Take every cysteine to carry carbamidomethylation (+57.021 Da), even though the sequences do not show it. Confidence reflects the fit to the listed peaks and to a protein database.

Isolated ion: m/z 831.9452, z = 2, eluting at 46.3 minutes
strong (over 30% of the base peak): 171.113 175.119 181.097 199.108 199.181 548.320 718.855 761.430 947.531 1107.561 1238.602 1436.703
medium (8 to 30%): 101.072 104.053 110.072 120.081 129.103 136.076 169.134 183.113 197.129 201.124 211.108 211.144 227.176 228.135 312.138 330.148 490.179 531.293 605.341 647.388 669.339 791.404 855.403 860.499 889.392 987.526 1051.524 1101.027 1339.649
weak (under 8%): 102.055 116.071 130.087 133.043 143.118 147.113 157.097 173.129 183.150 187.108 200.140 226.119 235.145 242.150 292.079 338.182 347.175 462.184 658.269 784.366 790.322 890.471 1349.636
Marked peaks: 175.119 y1 +R | 338.182 y2 +Y | 548.320 y4 +PL | 647.388 y5 +V | 761.430 y6 +N | 860.499 y7 +V | 947.531 y8 +S | 1107.561 y9 +C | 1238.602 y10 +M | 1339.649 y11 +T | 1436.703 y12 +P | 718.855 y12++ | 227.176 b2 +IL | 531.293 y4-NH3 | 199.181 a2 | 169.134 VP-CO internal | 171.113 PT-CO internal | 181.097 PT-H2O internal | 183.150 LP-CO internal | 187.108 SV internal | 197.129 VP internal | 199.108 PT internal | 211.144 LP internal | 292.079 MC internal | 312.138 PTM-H2O internal | 330.148 PTM internal | 490.179 PTMC internal | 104.053 imm. M | 133.043 imm. C(cam) | 136.076 imm. Y
ID: ILPTMCSVNVPLYR - very strong
Modified residues: only the fixed ones
Chemical formula: C74H123N19O20S2
Calculated mass: 1661.8633 Da
Bonds covered: 11 of 13
Neutral mass: 1661.876 Da
Stretches of unproven order: P11-L12

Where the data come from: Recorded for this sample: material: painting ground layer (canvas). Proteins were cut into peptides with trypsin. The spectra come from Q Exactive HF, and fragmentation was by HCD.